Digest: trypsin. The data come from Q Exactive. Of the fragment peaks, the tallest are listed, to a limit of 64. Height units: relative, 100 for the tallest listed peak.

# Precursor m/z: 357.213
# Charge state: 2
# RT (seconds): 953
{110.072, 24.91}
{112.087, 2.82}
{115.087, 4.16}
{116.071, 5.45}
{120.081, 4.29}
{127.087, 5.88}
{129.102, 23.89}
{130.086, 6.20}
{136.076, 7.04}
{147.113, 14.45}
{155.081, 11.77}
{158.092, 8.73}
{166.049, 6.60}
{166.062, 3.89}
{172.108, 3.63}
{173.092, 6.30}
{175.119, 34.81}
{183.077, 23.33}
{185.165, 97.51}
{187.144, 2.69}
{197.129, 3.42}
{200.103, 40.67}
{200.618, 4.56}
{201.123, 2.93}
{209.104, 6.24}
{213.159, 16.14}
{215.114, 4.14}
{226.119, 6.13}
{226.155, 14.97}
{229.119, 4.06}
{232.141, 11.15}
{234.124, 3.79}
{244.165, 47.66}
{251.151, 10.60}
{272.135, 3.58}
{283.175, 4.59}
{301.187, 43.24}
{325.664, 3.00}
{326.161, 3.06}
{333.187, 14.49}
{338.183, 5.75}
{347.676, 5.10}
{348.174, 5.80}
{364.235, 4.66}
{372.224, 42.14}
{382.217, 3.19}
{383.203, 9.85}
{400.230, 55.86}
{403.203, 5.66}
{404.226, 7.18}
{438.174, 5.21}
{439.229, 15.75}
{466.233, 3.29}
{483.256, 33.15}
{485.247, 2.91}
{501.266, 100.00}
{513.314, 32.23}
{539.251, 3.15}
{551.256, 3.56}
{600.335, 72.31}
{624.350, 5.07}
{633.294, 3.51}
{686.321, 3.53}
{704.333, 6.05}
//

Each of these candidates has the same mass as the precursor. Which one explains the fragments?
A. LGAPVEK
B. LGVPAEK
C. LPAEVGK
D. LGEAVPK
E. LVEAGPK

Answer: E
Count the b and y ions that match: 2 for A, 2 for B, 2 for C, 3 for D and 7 for E.

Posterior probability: 0.99
Peak annotations: 127.087 [int. GP-CO]; 129.102 [y1-H2O]; 130.086 [y1-NH3]; 147.113 [y1]; 155.081 [int. GP]; 185.165 [a2]; 201.123 [int. VE-CO]; 213.159 [b2]; 226.119 [int. AGP]; 226.155 [y2-H2O]; 229.119 [int. VE]; 244.165 [y2]; 283.175 [y3-H2O]; 301.187 [y3]; 372.224 [y4]; 483.256 [y5-H2O]; 501.266 [y5]; 600.335 [y6]